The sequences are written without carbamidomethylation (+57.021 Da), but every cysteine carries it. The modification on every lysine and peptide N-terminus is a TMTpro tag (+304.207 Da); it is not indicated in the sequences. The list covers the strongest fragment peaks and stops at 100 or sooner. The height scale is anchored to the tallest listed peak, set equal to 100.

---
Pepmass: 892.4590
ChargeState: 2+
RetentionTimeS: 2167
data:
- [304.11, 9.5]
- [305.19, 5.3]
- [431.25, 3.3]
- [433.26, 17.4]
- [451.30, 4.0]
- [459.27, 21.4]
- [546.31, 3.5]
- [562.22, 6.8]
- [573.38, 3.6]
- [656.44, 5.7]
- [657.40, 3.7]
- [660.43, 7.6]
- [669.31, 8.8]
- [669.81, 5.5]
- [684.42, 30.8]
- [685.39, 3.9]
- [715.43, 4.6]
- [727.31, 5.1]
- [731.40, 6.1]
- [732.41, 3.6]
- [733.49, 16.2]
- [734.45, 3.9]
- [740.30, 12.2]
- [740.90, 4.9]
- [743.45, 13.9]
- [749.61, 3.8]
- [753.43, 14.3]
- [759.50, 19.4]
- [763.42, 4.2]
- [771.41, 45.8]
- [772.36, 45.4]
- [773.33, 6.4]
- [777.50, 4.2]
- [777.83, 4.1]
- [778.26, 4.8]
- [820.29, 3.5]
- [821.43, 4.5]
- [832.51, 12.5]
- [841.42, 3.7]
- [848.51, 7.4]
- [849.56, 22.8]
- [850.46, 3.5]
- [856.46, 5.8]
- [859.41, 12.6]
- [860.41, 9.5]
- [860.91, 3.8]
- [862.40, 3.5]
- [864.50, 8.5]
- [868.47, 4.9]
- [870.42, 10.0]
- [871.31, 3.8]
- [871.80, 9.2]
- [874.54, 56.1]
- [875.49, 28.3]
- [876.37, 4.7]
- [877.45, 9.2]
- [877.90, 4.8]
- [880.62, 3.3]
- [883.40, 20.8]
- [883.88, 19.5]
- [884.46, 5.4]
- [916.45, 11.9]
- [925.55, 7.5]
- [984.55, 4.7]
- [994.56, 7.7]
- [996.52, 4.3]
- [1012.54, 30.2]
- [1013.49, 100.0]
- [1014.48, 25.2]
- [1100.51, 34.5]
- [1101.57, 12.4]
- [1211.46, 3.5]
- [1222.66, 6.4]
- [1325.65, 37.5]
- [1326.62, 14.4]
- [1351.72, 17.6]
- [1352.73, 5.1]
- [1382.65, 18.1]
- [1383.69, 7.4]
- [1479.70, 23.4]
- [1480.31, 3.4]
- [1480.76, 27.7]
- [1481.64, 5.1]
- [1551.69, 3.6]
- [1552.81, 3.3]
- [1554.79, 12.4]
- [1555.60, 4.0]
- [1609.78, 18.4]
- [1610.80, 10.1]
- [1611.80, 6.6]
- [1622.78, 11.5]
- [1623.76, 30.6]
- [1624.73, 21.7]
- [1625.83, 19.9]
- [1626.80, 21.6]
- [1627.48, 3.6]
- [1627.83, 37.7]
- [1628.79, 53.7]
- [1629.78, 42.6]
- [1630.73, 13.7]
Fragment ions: {"y2": 304.11, "y3": 433.26, "y4": 562.22, "y7": 859.41, "y8": 916.45, "y9": 1013.49, "y10": 1100.51, "y12": 1325.65, "y13": 1382.65, "b2": 459.27, "b4": 684.42, "b5": 771.41, "b6": 868.47, "b7": 925.55, "b8": 1012.54, "b10": 1222.66, "b11": 1351.72, "b12": 1480.76, "b13": 1609.78, "y7-H2O": 841.42, "y9-NH3": 996.52, "y11-NH3": 1211.46, "b5-H2O": 753.43, "b8-H2O": 994.56, "a2": 431.25, "a4": 656.44, "a5": 743.45, "a8": 984.55, "p-H2O 2+": 883.40, "b4 isotope": 685.39, "y9 isotope": 1014.48, "y10 isotope": 1101.57, "y12 isotope": 1326.62, "b11 isotope": 1352.73, "y13 isotope": 1383.69, "b12 isotope": 1481.64, "b13 isotope": 1610.80}
Proposed peptide: PGPQSPGSPLEEER - very strong, 99%
Mods: only the fixed ones
Molecular formula: C70[13C]7H123N19[15N]2O27
Error: -2.1 ppm
Matched intensity: 46%
Bond coverage: 11 of 13
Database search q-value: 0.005
Observed mass: 1782.903 Da

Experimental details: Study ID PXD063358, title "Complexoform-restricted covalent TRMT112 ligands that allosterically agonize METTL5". Sample species: Homo sapiens. The sample: strain: Ramos; material: cells; extract: streptavidin enrichment of probe-labelled proteins (protein-directed ABPP); method: TMT multiplex, MS3, Orbitrap; multiplexed conditions: DMSO or competitors FWG-1A, FWG-1B, FWG-2A, FWG-2B (50 µM, 3 h) followed by alkyne probes FWG-3A, FWG-3B, FWG-4A, FWG-4B (10 µM, 1 h); fraction: 04. Digestion enzyme: trypsin. The technique used to fragment the peptides was CID. Expect fragment mass errors of up to 0.5 m/z.